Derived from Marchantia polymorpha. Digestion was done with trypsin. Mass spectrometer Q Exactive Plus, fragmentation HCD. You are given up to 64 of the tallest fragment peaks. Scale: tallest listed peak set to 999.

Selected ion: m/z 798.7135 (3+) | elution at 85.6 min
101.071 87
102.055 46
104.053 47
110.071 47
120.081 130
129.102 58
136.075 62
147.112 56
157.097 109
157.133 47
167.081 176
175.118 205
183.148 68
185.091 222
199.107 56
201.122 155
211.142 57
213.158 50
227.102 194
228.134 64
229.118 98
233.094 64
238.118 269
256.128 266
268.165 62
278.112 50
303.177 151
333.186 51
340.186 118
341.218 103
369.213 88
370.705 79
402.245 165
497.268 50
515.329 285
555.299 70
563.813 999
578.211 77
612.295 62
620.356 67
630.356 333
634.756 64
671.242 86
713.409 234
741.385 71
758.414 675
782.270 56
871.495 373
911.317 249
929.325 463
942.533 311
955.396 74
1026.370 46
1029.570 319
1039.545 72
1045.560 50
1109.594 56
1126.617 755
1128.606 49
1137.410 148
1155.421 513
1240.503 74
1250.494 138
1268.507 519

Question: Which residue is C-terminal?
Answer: Arginine, i.e. R.

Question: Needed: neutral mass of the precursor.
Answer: It comes to 2393.119 Da, via (m/z − 1.00728) × 3.

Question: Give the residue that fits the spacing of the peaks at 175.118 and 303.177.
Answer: Here the gap is 128.059, a match for glutamine (Q) with its residue mass of 128.059.

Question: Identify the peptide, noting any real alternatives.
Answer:
#1 EMDSAHEEPELPSAIQDLVQR, probability 0.99

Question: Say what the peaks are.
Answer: 175.118 [y1 +R], 303.177 [y2 +Q], 402.245 [y3 +V], 515.329 [y4 +L], 630.356 [y5 +D], 758.414 [y6 +Q], 871.495 [y7 +I], 942.533 [y8 +A], 1029.570 [y9 +S], 1126.617 [y10 +P], 563.813 [y10++], 620.356 [y11++ +L], 671.242 [b6], 929.325 [b8 +EE], 1155.421 [b10 +PE], 578.211 [b10++], 1268.507 [b11 +L], 634.756 [b11++], 741.385 [y6-NH3], 370.705 [y6-H2O++], 1109.594 [y10-NH3], 555.299 [y10-NH3++], 782.270 [b7-H2O], 911.317 [b8-H2O], 1137.410 [b10-H2O], 1250.494 [b11-H2O], 102.055 [a1], 233.094 [a2], 1240.503 [a11], 157.097 [int(PS-CO)], 167.081 [int(PS-H2O)], 183.148 [int(LP-CO)], 185.091 [int(PS)], 199.107 [int(EP-CO)], 201.122 [int(DL-CO)], 211.142 [int(LP)], 213.158 [int(LV)], 227.102 [int(EP)], 228.134 [int(VQ)], 229.118 [int(DL)], 238.118 [int(PSA-H2O)], 256.128 [int(PSA)], 340.186 [int(PEL)], 341.218 [int(LVQ)], 369.213 [int(LPSA)], 497.268 [int(PSAIQ)], 612.295 [int(PSAIQD)], 101.071 [immonium Q], 104.053 [immonium M], 110.071 [immonium H]

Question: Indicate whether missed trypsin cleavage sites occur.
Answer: No, none.

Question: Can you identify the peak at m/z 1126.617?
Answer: The signal at m/z 1126.617 corresponds to y10, namely the last 10 residues (PSAIQDLVQR), charge 1+.

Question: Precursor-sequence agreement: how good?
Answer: The mass error is +0.7 ppm, as the calculated m/z is 798.7129.

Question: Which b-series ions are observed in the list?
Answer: b6, b8, b10 and b11.